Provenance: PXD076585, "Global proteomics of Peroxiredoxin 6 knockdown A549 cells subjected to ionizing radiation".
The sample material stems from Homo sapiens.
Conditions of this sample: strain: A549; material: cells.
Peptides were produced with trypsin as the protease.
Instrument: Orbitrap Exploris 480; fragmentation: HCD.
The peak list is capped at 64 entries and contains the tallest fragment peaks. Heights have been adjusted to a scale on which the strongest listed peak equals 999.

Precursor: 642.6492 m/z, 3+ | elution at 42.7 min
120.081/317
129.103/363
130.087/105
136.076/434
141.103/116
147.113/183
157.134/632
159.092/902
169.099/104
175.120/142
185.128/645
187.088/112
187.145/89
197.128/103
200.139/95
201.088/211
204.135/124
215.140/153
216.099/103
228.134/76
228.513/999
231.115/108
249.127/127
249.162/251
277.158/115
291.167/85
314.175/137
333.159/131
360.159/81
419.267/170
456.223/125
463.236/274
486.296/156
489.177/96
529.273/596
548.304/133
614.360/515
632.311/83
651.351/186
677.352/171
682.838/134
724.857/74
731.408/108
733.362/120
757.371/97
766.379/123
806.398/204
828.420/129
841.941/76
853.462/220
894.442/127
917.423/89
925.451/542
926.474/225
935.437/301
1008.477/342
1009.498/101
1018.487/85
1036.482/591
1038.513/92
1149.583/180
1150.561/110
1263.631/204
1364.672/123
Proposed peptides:
#1 IAEFTTNLTEEEEK[Carbamidomethyl]SK (confidence 60%)
Peak identities: {"Imm-F": 120.081, "y1-H2O": 129.103, "y1-NH3": 130.087, "y1": 147.113, "a2": 157.134, "b2": 185.128, "b3": 314.175, "y3": 419.267, "y4": 548.304, "y10++": 632.311, "y5": 677.352, "y11++": 682.838, "y12-NH3++": 724.857, "y12++": 733.362, "y6": 806.398, "y7-H2O": 917.423, "y7": 935.437, "y8-H2O": 1018.487, "y8": 1036.482, "y9": 1149.583, "y10": 1263.631, "y11": 1364.672}